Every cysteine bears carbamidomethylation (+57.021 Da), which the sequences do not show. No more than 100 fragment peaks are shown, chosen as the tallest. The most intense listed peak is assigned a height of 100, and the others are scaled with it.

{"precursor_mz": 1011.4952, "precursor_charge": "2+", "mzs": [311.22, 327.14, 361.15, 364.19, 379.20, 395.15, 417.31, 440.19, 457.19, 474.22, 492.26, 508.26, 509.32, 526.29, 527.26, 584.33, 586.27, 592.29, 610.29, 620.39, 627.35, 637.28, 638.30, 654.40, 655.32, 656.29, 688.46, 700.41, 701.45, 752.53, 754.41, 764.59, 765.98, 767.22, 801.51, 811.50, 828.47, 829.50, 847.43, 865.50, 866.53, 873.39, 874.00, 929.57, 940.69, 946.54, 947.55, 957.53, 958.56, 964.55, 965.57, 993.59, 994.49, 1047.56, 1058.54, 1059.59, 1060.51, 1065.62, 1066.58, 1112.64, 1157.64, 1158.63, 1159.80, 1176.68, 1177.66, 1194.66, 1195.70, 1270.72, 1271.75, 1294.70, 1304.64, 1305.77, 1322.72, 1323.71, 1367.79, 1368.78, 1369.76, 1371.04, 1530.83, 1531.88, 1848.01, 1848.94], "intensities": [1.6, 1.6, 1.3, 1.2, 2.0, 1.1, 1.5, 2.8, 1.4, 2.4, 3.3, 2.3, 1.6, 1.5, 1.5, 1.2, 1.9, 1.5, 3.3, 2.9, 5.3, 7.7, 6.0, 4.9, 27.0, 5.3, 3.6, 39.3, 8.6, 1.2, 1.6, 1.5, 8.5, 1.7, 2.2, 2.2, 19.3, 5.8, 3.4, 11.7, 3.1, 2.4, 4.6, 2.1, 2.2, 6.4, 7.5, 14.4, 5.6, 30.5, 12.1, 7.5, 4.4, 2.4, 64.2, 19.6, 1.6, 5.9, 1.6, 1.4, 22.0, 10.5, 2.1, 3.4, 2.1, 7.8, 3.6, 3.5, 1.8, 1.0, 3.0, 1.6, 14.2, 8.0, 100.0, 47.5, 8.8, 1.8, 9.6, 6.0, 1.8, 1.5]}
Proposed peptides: {"FESQYPIVTEQPS[Formyl]AEIR": "probable, 85%"}
Chemical formula: C90H136N22O31; Monoisotopic mass: 2020.9742 Da; From protein: SWI/SNF global transcription activator complex subunit SWP82 (SWP82, P43554); Protein positions: 270-286; Organism: Saccharomyces cerevisiae; Neutral mass: 2020.976 Da
Peak identities:
| m/z | ion |
|---|---|
| 364.19 | b3 |
| 417.31 | y3 |
| 474.22 | b4-18 |
| 492.26 | b4 |
| 627.35 | a5 |
| 637.28 | b5-18 |
| 655.32 | b5 |
| 656.29 | b5 iso1 |
| 700.41 | y6 |
| 701.45 | y6 iso1 |
| 765.98 | y13(2+) |
| 811.50 | y7-17 |
| 828.47 | y7 |
| 829.50 | y7 iso1 |
| 847.43 | b7-18 |
| 865.50 | b7 |
| 866.53 | b7 iso1 |
| 946.54 | b8-18 |
| 947.55 | b8-17 |
| 957.53 | y8 |
| 958.56 | y8 iso1 |
| 964.55 | b8 |
| 965.57 | b8 iso1 |
| 1047.56 | b9-18 |
| 1058.54 | y9 |
| 1059.59 | y9 iso1 |
| 1065.62 | b9 |
| 1066.58 | b9 iso1 |
| 1157.64 | y10 |
| 1158.63 | y10 iso1 |
| 1176.68 | b10-18 |
| 1194.66 | b10 |
| 1195.70 | b10 iso1 |
| 1270.72 | y11 |
| 1271.75 | y11 iso1 |
| 1304.64 | b11-18 |
| 1322.72 | b11 |
| 1323.71 | b11 iso1 |
| 1367.79 | y12 |
| 1368.78 | y12 iso1 |
| 1530.83 | y13 |
| 1531.88 | y13 iso1 |

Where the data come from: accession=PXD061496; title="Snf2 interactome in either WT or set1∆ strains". The sample under study is from Saccharomyces cerevisiae. Experimental condition: material: Snf2-GFP affinity purification; extract: GFP nanobody pull-down, in-gel trypsin digest. The digest was prepared with trypsin. Instrument: Orbitrap Fusion. Fragment m/z values are accurate only to about 0.5.